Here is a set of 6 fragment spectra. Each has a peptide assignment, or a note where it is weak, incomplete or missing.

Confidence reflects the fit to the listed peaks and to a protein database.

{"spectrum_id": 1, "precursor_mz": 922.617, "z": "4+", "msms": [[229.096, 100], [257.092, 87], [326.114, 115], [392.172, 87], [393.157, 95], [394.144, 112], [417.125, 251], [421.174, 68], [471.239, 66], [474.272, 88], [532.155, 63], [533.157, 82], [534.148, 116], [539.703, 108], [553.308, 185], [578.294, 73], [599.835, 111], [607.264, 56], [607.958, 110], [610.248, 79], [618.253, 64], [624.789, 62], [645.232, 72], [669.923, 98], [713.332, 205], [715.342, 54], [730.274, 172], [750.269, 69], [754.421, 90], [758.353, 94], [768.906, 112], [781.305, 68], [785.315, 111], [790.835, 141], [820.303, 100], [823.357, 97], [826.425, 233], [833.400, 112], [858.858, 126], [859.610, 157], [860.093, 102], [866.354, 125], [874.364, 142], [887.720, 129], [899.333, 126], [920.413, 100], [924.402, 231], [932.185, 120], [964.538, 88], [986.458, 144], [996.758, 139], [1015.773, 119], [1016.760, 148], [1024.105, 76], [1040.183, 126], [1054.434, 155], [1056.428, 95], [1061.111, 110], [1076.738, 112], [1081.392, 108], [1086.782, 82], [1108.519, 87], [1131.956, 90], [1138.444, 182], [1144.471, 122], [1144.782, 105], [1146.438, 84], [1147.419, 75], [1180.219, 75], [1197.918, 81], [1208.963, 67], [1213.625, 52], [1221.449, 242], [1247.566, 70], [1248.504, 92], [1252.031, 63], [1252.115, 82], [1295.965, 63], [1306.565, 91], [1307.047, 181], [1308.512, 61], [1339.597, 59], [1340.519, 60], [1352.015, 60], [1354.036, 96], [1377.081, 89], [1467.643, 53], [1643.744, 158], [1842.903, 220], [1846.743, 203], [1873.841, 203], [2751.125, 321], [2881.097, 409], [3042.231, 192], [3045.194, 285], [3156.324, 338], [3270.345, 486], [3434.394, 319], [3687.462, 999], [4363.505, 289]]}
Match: C[Pyro-carbamidomethyl]LC[Carbamidomethyl]DLYMHPYC[Carbamidomethyl]C[Carbamidomethyl]C[Carbamidomethyl]DLHPYPYC[Carbamidomethyl]LC[Carbamidomethyl]YSKR (0.40)
Ion assignments: a2 229.096, b2 257.092, b3 417.125, b4 532.155, y4 553.308, b5 645.232, y5 713.332, y6 826.425, y7 986.458, y25+++ 1144.471, b18++ 1221.449, y12 1643.744, y23 3156.324, p 3687.462

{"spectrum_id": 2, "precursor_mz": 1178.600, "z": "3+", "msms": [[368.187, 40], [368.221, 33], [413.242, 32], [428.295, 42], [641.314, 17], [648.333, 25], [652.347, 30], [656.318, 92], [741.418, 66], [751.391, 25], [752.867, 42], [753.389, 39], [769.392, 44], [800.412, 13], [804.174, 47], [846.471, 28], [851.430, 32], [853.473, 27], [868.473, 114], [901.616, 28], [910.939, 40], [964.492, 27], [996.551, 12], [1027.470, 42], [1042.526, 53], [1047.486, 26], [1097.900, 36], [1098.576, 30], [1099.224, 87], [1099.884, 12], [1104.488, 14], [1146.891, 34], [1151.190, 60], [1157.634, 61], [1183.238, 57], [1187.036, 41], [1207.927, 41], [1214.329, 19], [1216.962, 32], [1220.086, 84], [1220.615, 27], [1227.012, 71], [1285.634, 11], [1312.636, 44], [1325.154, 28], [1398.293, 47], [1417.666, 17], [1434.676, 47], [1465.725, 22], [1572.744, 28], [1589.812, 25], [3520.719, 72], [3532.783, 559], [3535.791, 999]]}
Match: LEIGQDLVQVSVAQYADTVKPEFYLN[Deamidated]SYTNK (0.20) / LEIGQDLVQVSVAQYADTVKPEFYLNSYTN[Deamidated]K (0.20)
Same sequence; the site is what is uncertain.
Ion assignments, taking the likeliest candidate: b4 413.242, b6 656.318, b7-H2O 751.391, y12++ 752.867, b8 868.473, b9 996.551, y21++ 1220.086, y23-NH3++ 1325.154, y28++ 1589.812

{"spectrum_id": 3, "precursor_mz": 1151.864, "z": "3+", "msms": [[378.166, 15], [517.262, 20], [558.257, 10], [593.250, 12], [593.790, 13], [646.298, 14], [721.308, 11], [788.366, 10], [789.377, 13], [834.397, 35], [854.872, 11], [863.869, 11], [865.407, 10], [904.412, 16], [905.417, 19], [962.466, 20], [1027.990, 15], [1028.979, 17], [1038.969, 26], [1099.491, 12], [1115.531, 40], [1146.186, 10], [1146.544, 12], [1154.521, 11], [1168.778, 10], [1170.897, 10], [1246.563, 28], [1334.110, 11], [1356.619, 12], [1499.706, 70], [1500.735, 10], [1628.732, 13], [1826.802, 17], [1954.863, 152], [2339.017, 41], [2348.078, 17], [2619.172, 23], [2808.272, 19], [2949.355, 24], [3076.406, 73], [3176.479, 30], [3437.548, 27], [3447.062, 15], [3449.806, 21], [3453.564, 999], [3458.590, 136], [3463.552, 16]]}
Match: DYVQSQLQGSEAAPETVEPSEAPVMAAEPTGDK with a sodium ion in place of a proton (+21.982 Da) (unlocalised) (0.40)
Ion assignments: b3 378.166, y5 517.262, b5 593.250, y12++ 593.790, y6 646.298, b6 721.308, y8 788.366, b7 834.397, b8 962.466, y20++ 1038.969, y11 1115.531, p-NH3+++ 1146.186, y25++ 1246.563, y15 1499.706, y16 1628.732, b18 1954.863, b22 2339.017, y23 2348.078, b27 2808.272, y30 3076.406, p 3453.564

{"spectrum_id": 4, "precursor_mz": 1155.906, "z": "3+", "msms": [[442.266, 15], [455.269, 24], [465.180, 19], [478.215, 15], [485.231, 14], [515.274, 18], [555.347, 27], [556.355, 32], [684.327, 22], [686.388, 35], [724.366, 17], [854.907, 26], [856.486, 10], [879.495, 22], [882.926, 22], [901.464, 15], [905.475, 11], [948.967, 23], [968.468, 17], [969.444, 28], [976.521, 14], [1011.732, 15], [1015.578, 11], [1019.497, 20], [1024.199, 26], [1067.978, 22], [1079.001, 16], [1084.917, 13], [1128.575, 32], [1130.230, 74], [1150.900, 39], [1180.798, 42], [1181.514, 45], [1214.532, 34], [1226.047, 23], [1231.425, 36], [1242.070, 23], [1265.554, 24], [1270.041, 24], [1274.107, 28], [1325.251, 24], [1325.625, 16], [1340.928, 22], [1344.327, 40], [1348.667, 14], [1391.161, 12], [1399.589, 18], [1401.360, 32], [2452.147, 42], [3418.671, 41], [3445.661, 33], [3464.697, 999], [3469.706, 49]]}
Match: IVTQLMSQINPSDSSVGHSDTYQSELSNTVVK picked at isotope +1 (0.90)
Cleavages seen: 8 of 31
Ion assignments: b4 442.266, b5 555.347, b5 13C 556.355, b6 686.388, y16++ 882.926, b8 901.464, y9 976.521, y19++ 1019.497, y20-H2O++ 1067.978, y23++ 1226.047, y24-NH3++ 1274.107

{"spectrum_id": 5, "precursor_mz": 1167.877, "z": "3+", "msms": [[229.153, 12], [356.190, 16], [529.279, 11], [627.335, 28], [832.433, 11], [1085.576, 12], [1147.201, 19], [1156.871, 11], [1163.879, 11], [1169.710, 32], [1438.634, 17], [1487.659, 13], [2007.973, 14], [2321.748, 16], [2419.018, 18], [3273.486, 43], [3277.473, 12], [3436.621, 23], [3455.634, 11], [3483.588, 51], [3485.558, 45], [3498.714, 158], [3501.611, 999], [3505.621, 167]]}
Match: LNQATVTSNRP[Oxidation]GLFYGQC[Carbamidomethyl]SEIC[Carbamidomethyl]GSNHSFMPI (0.40) / LNQATVTSNRPGLFYGQC[Carbamidomethyl]SEIC[Carbamidomethyl]GSNHSFM[Oxidation]PI (0.20)
Same sequence; the site is what is uncertain.
Ion assignments, taking the likeliest candidate: y2 229.153, b3 356.190, b6 627.335, b10 1085.576, y26++ 1487.659, b29 3273.486

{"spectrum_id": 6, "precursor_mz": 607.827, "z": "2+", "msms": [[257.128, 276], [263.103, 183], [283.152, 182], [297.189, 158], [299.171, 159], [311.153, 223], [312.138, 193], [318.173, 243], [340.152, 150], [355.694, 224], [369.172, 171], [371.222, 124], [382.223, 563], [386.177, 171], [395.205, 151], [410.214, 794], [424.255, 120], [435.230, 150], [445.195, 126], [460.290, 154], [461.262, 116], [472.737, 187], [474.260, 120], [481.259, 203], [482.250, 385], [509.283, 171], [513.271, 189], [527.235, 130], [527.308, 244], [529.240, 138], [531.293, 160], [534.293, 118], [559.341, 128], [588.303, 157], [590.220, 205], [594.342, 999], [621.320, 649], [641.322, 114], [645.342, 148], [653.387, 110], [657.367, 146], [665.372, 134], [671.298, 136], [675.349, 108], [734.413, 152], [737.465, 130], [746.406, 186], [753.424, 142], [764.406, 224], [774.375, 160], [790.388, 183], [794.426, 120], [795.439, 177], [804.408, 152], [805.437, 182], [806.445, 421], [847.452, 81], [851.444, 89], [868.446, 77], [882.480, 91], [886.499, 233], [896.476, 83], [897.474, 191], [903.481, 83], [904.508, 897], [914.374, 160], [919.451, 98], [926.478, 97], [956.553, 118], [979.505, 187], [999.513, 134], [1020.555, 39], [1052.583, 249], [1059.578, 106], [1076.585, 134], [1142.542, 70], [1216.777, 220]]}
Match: [Delta:H(2)C(2)]-HFVALSTNTAK (0.80)
Ion assignments: a2 283.152, b2 311.153, a3 382.223, b3 410.214, b4 481.259, y5 534.293, b5 594.342, y6 621.320, y7 734.413, b7-H2O 764.406, y8 805.437, y9-H2O 886.499, b8 896.476, y9 904.508, b9-H2O 979.505

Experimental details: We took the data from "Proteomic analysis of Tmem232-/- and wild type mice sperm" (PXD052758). Sampled organism(s): Mus musculus. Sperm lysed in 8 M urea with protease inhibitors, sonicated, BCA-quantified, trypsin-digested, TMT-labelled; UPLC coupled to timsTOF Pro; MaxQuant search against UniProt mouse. The peptides result from digestion with trypsin. Instrument of acquisition: timsTOF Pro. Processing: isotope clusters collapsed and converted to charge 1; other peaks left as measured.